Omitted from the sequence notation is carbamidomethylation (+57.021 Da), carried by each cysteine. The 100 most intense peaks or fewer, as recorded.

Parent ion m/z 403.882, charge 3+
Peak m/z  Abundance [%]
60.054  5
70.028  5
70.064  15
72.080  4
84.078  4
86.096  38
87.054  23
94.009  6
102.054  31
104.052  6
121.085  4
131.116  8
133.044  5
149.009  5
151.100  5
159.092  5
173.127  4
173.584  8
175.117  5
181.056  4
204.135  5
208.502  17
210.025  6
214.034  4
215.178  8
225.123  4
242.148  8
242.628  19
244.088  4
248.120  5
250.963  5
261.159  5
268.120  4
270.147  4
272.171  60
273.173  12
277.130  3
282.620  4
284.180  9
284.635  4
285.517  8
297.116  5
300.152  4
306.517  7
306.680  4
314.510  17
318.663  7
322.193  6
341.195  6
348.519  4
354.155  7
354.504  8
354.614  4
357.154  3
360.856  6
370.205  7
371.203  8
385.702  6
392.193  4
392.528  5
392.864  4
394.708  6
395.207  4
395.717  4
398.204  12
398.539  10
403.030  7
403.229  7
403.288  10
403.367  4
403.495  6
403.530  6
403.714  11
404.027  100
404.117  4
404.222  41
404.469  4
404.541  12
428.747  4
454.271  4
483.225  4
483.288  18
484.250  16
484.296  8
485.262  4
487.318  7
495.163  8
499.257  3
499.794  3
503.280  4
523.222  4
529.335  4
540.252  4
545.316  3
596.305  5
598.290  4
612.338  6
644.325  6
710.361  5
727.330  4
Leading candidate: LQQLENPDPR
Probability: 0.90
Molecular formula: C51H84N16O18
From protein: mitochondrial processing peptidase (L484_021009, W9QID6)
Position in protein: 68-77
Observed mass: 1208.624 Da
Order not shown by the fragments: L1-Q2, P7-D8
Peak annotations:
  70.064 immonium P
  86.096 immonium L/I
  87.054 immonium N
  102.054 immonium E
  175.117 y1
  225.123 b2-NH3
  242.148 b2
  242.628 y4²⁺
  272.171 y2
  273.173 y2 M+1
  370.205 b3
  398.204 p-NH3³⁺
  398.539 p-NH3³⁺ M+1
  483.288 b4
  484.250 y4
  484.296 b4 M+1
  540.252 y9-NH3²⁺
  598.290 y5
  612.338 b5
  727.330 y6

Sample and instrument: In terms of species, the sample is from Morus alba. The digesting enzyme was trypsin. Acquisition: CID on 6550 iFunnel Q-TOF LC/MS.